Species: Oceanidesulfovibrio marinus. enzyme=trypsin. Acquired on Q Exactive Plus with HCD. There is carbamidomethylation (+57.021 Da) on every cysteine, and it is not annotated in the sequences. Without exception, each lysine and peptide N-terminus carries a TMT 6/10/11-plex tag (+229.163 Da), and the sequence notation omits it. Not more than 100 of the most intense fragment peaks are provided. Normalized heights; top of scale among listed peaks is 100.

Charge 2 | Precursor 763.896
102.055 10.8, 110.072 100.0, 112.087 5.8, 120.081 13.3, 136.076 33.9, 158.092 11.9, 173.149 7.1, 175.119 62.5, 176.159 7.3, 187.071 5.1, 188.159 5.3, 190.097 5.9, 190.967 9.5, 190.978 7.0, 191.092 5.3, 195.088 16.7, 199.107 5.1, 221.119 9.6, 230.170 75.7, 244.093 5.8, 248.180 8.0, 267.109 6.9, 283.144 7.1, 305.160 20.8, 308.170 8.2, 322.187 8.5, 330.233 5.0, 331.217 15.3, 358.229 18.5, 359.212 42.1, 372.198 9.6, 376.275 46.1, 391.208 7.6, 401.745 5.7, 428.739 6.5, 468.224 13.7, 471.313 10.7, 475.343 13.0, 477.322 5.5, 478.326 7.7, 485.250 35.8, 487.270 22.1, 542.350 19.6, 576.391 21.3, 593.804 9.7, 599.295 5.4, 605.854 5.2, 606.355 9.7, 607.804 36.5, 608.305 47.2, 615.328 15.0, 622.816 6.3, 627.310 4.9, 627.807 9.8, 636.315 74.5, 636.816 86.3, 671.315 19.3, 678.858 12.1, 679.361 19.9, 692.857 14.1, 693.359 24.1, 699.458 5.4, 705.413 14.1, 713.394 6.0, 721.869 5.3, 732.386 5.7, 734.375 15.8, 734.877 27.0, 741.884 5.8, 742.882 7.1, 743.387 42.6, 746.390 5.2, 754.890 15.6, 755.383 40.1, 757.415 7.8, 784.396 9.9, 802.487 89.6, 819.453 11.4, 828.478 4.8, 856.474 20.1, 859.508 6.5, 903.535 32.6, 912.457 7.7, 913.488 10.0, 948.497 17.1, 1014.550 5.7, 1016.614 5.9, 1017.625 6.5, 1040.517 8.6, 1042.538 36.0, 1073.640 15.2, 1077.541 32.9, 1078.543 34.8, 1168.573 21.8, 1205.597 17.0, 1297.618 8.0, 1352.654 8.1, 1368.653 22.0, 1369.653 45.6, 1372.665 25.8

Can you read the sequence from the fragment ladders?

Since the precursor at m/z 763.896 has charge 2+, its neutral mass is 1525.777 Da.

Reading from the C-terminal end, the y series starts at water plus a proton (19.018):
y1 175.119: +156.101 = R
y2 322.187: +147.068 = F
y3 485.250: +163.063 = Y
y? 671.315: +186.065 = a gap consistent with W, or A + D, or E + G
y? 784.396: +113.081 = L/I
y? 912.457: +128.061 = Q
y? 1040.517: +128.060 = Q
y? 1168.573: +128.056 = Q
The gap from the last y ion to the whole peptide (MH+) is 358.21, which corresponds to E with the terminal +229.16

b series read N-terminus first; origin at a proton (1.007):
b1 359.212: +358.205 = E with the terminal +229.16
b2 487.270: +128.058 = Q
b3 615.328: +128.058 = Q
b4 743.387: +128.059 = Q
b5 856.474: +113.087 = L/I
b6 913.488: +57.014 = G
b7 1042.538: +129.050 = E
b8 1205.597: +163.059 = Y
b9 1352.654: +147.057 = F
Last b ion to whole peptide (MH+, less water): 156.12 = R

The sequence assigned to this spectrum is EQQQIGEYFR, and its computed mass is 1525.773 Da. These steps cannot tell L from I.

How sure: 99%
What each peak is:
  102.055 immonium E
  112.087 immonium R-NH3
  120.081 immonium F
  136.076 immonium Y
  158.092 y1-NH3
  175.119 y1
  230.170 intact tag
  305.160 y2-NH3
  322.187 y2
  331.217 a1
  359.212 b1
  468.224 y3-NH3
  485.250 y3
  487.270 b2
  615.328 b3
  671.315 y5
  743.387 b4
  754.890 parent-H2O++
  755.383 parent-NH3++
  784.396 y6
  828.478 a5
  856.474 b5
  912.457 y7
  913.488 b6
  1040.517 y8
  1042.538 b7
  1168.573 y9
  1205.597 b8
  1352.654 b9
Likely co-fragmented peptide: QLAYNEEHGITPETVK/3 at m/z 763.08, with y1 376.275, b2 471.313, y2 475.343, b3 542.350, y3 576.391, b4 705.413, y5 802.487, b5 819.453, y6 903.535, b6 948.497, y7 1016.614, y8 1073.640, b7 1077.541